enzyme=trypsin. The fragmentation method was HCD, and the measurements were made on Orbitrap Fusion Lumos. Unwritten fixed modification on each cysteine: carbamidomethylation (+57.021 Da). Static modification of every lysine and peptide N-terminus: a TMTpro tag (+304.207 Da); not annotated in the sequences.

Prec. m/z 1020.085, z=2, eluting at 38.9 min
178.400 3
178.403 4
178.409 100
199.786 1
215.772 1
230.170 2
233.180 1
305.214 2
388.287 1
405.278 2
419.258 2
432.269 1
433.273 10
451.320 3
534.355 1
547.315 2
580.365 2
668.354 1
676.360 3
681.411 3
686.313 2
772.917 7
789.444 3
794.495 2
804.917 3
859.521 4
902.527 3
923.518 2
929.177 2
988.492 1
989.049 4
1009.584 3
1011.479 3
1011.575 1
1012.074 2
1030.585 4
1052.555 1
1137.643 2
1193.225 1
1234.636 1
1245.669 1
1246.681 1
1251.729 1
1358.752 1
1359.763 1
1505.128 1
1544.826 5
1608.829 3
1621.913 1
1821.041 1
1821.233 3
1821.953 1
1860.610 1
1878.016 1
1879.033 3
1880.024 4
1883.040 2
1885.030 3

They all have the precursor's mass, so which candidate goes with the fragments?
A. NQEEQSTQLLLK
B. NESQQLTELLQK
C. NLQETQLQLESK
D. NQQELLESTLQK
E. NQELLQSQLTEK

E.

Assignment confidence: 0.99
Peak assignments:
mz,ion
305.214,whole tag
419.258,b1+
451.320,y1+
547.315,b2+
580.365,y2+
676.360,b3+
681.411,y3+
789.444,b4+
794.495,y4+
902.527,b5+
1009.584,y6+
1011.575,prec-NH3++
1012.074,prec-NH3++ iso1
1030.585,b6+
1137.643,y7+
1245.669,b8+
1246.681,b8+ iso1
1358.752,b9+
1359.763,b9+ iso1